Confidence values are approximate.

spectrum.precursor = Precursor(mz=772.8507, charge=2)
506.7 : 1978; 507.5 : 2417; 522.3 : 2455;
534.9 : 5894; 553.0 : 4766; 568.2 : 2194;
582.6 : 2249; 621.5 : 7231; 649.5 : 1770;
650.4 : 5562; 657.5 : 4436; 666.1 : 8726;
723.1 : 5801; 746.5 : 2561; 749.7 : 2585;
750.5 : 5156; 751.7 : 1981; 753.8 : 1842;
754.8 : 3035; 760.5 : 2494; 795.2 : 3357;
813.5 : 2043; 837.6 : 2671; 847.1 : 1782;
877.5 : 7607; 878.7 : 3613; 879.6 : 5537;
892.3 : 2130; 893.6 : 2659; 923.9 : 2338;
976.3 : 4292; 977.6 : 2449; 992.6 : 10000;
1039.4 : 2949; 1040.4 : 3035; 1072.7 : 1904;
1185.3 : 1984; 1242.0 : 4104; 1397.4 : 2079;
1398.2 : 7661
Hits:
- [Acetyl]-MESYLEENFGGVK (99%)
Modified residues: acetylation on the N-terminus | Molecular formula: C68H101N15O24S | Calculated monoisotopic mass: 1543.6865 Da | Intensity explained: 33% | Bonds covered: 6 of 12 | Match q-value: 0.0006 | Observed mass: 1543.687 Da | Stretches of unproven order: M1-Y4, G10-K13
Peaks accounted for: 507.5 [y5] | 553.0 [b4] | 621.5 [y6] | 666.1 [b5] | 750.5 [y7] | 795.2 [b6] | 879.6 [y8] | 992.6 [y9] | 1185.3 [b9]

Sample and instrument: Sampled organism(s): Oryza sativa. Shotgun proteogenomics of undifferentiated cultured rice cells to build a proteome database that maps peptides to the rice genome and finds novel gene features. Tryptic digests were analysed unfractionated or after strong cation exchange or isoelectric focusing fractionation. Sample details: material: undifferentiated cultured cells; extract: tryptic digest. The protein sample was treated with trypsin for digestion. Spectrometer: LTQ Orbitrap. Fragment m/z values are accurate only to about 0.5.